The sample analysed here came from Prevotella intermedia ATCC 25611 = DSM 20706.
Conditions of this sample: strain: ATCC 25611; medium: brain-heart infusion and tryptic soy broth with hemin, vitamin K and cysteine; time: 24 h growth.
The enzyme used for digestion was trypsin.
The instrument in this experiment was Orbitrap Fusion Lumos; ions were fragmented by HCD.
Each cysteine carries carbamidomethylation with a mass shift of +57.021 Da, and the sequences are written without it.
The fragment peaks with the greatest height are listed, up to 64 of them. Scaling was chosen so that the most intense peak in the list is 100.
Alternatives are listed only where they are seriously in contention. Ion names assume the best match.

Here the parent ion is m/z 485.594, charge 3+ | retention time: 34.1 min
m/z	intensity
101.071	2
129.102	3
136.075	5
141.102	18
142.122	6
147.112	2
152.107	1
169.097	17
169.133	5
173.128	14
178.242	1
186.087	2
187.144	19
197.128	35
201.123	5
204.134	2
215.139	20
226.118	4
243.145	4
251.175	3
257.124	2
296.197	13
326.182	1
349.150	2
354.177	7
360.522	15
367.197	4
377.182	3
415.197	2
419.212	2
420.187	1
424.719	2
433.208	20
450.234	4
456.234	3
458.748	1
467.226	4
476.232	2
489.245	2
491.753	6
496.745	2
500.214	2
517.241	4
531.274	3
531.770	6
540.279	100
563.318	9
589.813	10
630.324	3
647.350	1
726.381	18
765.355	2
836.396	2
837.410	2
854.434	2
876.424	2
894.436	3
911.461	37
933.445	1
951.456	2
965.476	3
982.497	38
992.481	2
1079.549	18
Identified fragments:
y1: 147.112
y8: 982.497
y8(2+): 491.753
y9: 1079.549
y9(2+): 540.279
y9(3+): 360.522
y10(2+): 589.813
y1-H2O: 129.102
y8-NH3: 965.476
y9-H2O(2+): 531.274
y9-NH3(2+): 531.770
b7-H2O: 836.396
Y immonium: 136.075
Leading candidate: YIVPFSM[Oxidation]NLNLK
Assignment confidence: strong
Elemental formula: C68H107N15O18S | Theoretical neutral mass: 1453.7639 Da | Cleavages seen: 4 of 11 | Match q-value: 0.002 | Measured neutral mass: 1453.760 Da | Order not shown by the fragments: Y1-I2, F5-L11